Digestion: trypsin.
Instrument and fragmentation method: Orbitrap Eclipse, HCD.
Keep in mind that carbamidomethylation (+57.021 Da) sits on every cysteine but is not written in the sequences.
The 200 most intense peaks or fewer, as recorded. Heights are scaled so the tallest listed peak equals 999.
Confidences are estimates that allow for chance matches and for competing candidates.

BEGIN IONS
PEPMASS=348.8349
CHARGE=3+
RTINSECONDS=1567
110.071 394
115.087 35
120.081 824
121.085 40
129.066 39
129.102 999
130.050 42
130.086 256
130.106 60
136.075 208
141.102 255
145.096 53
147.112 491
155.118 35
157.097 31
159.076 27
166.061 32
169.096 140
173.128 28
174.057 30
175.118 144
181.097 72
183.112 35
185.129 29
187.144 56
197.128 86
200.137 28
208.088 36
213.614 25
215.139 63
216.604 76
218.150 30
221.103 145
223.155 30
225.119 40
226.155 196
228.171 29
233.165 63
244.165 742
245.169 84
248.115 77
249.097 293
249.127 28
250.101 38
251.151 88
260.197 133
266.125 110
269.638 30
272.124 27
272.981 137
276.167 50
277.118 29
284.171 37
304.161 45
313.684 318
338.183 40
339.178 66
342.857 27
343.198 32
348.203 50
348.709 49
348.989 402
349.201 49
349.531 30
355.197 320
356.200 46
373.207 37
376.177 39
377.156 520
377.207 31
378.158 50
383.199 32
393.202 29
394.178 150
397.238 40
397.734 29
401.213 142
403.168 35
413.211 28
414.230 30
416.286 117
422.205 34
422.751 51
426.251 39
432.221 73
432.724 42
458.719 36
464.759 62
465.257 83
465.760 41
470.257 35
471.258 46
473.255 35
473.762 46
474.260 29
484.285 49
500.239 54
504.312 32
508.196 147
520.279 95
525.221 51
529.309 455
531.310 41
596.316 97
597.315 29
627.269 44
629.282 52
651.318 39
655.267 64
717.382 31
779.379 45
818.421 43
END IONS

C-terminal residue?
The residue is lysine (K).

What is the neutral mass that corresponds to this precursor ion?
1043.483 Da; that is (m/z − 1.00728) times 3.

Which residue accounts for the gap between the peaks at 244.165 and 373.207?
Spacing 129.042 -> glutamate (E), residue mass 129.043.

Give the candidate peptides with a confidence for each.
QHQMFEPK - near certain

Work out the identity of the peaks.
147.112 → y1
244.165 → y2
373.207 → y3
520.279 → y4
651.318 → y5
779.379 → y6
458.719 → y7++
266.125 → b2
394.178 → b3
525.221 → b4
129.102 → y1-H2O
130.086 → y1-NH3
226.155 → y2-H2O
355.197 → y3-H2O
248.115 → b2-H2O
249.097 → b2-NH3
376.177 → b3-H2O
377.156 → b3-NH3
508.196 → b4-NH3
655.267 → b5-NH3
277.118 → internal FE
110.071 → immonium H
120.081 → immonium F
121.085 → immonium F isotope
130.106 → y1-H2O isotope
245.169 → y2 isotope
250.101 → b2-NH3 isotope
356.200 → y3-H2O isotope
378.158 → b3-NH3 isotope

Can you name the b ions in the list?
b2, b3 and b4.

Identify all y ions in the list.
y1, y2, y3, y4, y5, y6 and y7.